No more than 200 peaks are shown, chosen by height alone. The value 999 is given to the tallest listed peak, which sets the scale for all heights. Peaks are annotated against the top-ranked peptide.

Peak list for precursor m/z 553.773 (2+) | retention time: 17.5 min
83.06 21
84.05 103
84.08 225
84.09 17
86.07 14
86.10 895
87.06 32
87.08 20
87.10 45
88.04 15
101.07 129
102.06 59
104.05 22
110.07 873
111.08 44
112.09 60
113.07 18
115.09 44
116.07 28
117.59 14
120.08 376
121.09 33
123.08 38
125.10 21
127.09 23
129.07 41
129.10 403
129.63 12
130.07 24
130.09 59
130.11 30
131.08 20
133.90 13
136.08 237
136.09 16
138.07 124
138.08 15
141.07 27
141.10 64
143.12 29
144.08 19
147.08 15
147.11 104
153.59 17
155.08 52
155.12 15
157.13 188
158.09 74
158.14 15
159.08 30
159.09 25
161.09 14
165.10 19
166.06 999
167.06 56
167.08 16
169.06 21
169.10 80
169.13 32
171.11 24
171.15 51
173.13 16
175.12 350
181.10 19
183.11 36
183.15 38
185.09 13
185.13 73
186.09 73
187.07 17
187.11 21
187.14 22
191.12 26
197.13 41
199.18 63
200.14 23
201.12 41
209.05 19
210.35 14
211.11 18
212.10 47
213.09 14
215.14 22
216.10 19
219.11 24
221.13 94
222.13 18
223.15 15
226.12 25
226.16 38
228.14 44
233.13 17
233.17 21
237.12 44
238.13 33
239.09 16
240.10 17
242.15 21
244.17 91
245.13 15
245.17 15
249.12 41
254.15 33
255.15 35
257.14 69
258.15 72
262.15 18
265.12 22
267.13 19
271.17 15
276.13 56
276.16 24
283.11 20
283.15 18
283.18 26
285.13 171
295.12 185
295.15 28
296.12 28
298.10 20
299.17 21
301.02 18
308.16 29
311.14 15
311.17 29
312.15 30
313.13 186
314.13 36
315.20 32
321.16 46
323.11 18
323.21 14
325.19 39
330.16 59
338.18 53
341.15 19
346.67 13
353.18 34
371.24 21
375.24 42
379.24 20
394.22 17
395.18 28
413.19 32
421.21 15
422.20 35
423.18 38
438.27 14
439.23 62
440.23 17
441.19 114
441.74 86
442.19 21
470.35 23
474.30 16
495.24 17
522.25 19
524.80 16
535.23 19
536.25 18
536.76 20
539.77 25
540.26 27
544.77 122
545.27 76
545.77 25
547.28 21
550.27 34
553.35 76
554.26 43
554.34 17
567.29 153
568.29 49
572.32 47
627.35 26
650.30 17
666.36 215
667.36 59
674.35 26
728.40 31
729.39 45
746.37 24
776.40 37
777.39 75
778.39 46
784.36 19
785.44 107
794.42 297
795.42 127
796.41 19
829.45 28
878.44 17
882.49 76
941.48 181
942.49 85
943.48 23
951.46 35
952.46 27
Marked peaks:
m/z 175.12: y1 +R
m/z 338.18: y2 +Y
m/z 439.23: y3 +T
m/z 567.29: y4 +Q
m/z 666.36: y5 +V
m/z 794.42: y6 +Q
m/z 941.48: y7 +F
m/z 166.06: b1 +[+27.9949]-H
m/z 313.13: b2 +F
m/z 441.19: b3 +Q
m/z 540.26: b4 +V
m/z 158.09: y1-NH3
m/z 321.16: y2-NH3
m/z 422.20: y3-NH3
m/z 550.27: y4-NH3
m/z 776.40: y6-H2O
m/z 777.39: y6-NH3
m/z 295.12: b2-H2O
m/z 423.18: b3-H2O
m/z 522.25: b4-H2O
m/z 650.30: b5-H2O
m/z 138.07: a1
m/z 285.13: a2
m/z 413.19: a3
m/z 544.77: precursor-H2O++
m/z 200.14: QV-CO internal
m/z 228.14: QV internal
m/z 237.12: TY-CO internal
m/z 265.12: TY internal
m/z 276.13: FQ internal
m/z 84.05: Q-NH3 immonium
m/z 101.07: Q immonium
m/z 110.07: H immonium
m/z 112.09: R-NH3 immonium
m/z 120.08: F immonium
m/z 136.08: Y immonium
m/z 111.08: H immonium isotope
m/z 121.09: F immonium isotope
m/z 167.06: b1 isotope
m/z 296.12: b2-H2O isotope
m/z 314.13: b2 isotope
m/z 440.23: y3 isotope
m/z 442.19: b3 isotope
m/z 545.27: precursor-H2O++ isotope
m/z 545.77: precursor-H2O++ 2nd isotope
m/z 568.29: y4 isotope
m/z 667.36: y5 isotope
m/z 778.39: y6-NH3 isotope
m/z 795.42: y6 isotope
m/z 942.49: y7 isotope
Proposed peptide: [+27.9949]-HFQVQTYR
Match confidence: 90%
Mods: formylation on the N-terminus | Formula: C50H71N15O14 | Calculated mass: 1105.5305 Da | Backbone bonds with an ion: 7 of 7 | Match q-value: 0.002 | Protein: ATP synthase gamma chain (atpG, A0A0K2G6Y5) | Organism: Nitrospira moscoviensis | Neutral mass: 1105.531 Da | Order not shown by the fragments: none

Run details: Sample organism: Nitrospira moscoviensis. The sample: strain: M-1; genome: NZ_CP011801.1; material: cells; medium: NOB mineral salts medium with nitrite; setting: membrane bioreactor, steady state; extract: membrane protein fraction (DDM solubilised). The enzyme used for digestion was trypsin. Spectra were acquired on Q Exactive.